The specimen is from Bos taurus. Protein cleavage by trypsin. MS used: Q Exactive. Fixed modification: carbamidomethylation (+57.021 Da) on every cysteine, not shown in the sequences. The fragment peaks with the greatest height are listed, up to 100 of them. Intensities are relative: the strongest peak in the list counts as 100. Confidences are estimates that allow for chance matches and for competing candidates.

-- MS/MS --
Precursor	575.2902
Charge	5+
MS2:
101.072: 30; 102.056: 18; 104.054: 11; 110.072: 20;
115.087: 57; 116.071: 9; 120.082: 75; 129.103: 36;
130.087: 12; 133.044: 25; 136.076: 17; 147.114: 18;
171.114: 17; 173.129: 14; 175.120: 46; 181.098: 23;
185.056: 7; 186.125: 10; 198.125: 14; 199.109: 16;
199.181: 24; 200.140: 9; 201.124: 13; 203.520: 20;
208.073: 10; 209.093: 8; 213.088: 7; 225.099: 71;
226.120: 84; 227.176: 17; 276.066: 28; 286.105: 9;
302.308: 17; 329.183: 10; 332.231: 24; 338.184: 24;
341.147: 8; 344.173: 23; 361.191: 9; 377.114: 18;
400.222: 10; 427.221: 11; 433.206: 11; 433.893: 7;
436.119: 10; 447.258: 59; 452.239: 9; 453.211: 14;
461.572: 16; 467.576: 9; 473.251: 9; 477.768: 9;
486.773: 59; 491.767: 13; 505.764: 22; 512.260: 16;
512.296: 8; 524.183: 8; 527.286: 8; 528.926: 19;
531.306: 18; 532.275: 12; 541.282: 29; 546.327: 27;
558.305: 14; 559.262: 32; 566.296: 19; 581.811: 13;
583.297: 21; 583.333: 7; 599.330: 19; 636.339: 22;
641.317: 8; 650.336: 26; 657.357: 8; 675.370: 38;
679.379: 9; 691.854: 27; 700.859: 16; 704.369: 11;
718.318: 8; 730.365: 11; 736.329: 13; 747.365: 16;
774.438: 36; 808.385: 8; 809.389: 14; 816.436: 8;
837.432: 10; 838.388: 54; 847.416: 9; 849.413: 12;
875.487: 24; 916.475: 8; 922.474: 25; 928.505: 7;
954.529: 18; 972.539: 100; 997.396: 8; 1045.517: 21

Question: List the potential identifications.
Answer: SHIDIIHGHAAFTCDPQPTVEVN(+0.98)GKK [0.95]

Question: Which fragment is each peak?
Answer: {"101.07": "immonium Q", "102.06": "immonium E", "110.07": "immonium H", "120.08": "immonium F", "129.10": "y_1-18", "130.09": "y_1-17", "133.04": "immonium C(cam)", "147.11": "y_1", "171.11": "int PT-28", "173.13": "int TV-28", "181.10": "int PT-18", "186.13": "int GK", "198.13": "int PQ-28", "199.11": "int PT", "199.18": "int II-28", "201.12": "int TV", "213.09": "int DP", "225.10": "b_2", "226.12": "int PQ", "227.18": "int II", "276.07": "int CD", "329.18": "y_6-18^2", "332.23": "y_3", "338.18": "b_3", "341.15": "int DPQ", "361.19": "b_10^3", "377.11": "int TCD", "400.22": "int VN(+0.98)GK", "427.22": "int PTVE", "433.89": "b_12^3", "447.26": "y_4", "453.21": "b_4", "467.58": "b_13^3", "477.77": "y_9-18^2", "486.77": "y_9^2", "505.76": "b_9^2", "524.18": "int FTCD", "532.28": "b_10-18^2", "541.28": "b_10^2", "546.33": "y_5", "559.26": "b_15^3", "566.30": "b_5", "599.33": "y_11^2", "641.32": "int PTVEVN(+0.98)", "650.34": "b_12^2", "657.36": "y_6-18", "675.37": "y_6", "679.38": "b_6", "691.85": "b_13-18^2", "700.86": "b_13^2", "774.44": "y_7", "809.39": "b_22^3", "816.44": "b_7", "838.39": "b_15^2", "875.49": "y_8", "954.53": "y_9-18", "972.54": "y_9"}